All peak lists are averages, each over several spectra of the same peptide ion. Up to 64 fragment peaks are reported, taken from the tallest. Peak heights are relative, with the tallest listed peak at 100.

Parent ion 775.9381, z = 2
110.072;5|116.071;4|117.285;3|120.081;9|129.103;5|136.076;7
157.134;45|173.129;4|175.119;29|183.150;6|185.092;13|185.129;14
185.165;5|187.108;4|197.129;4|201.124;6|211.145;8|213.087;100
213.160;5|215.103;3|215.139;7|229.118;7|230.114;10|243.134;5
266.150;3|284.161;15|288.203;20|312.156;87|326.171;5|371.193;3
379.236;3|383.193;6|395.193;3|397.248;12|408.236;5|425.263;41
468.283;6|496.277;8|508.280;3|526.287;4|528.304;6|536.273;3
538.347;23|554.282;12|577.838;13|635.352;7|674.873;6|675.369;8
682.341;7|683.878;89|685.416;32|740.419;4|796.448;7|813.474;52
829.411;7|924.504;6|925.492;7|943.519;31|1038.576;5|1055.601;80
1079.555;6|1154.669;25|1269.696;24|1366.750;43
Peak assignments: 175.12 -> y1; 288.20 -> y2; 425.26 -> y3; 538.35 -> y4; 685.42 -> y5; 813.47 -> y6; 1055.60 -> y8; 528.30 -> y8++; 1154.67 -> y9; 577.84 -> y9++; 1269.70 -> y10; 635.35 -> y10++; 1366.75 -> y11; 683.88 -> y11++; 740.42 -> y12++; 185.13 -> b2; 496.28 -> b5; 408.24 -> y3-NH3; 796.45 -> y6-NH3; 924.50 -> y7-H2O; 925.49 -> y7-NH3; 1038.58 -> y8-NH3; 674.87 -> y11-H2O++; 675.37 -> y11-NH3++; 157.13 -> a2; 468.28 -> a5; 183.15 -> internal-LP-CO; 185.09 -> internal-PD-CO; 185.17 -> internal-VL-CO; 187.11 -> internal-DV-CO; 211.15 -> internal-LP; 213.09 -> internal-PD; 213.16 -> internal-VL; 215.10 -> internal-DV; 215.14 -> internal-LE-CO; 243.13 -> internal-LE; 312.16 -> internal-PDV; 326.17 -> internal-LPD; 371.19 -> internal-LEQ; 554.28 -> internal-PDVLE; 682.34 -> internal-PDVLEQ; 110.07 -> Imm-H; 120.08 -> Imm-F
Putative peptide: ALPDVLEQFIHLR
Reliability: 99%
PTMs: none | Formula: C72H115N19O19 | Intensity explained: 86%

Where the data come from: Taxonomy: Escherichia coli. Fragmented by HCD.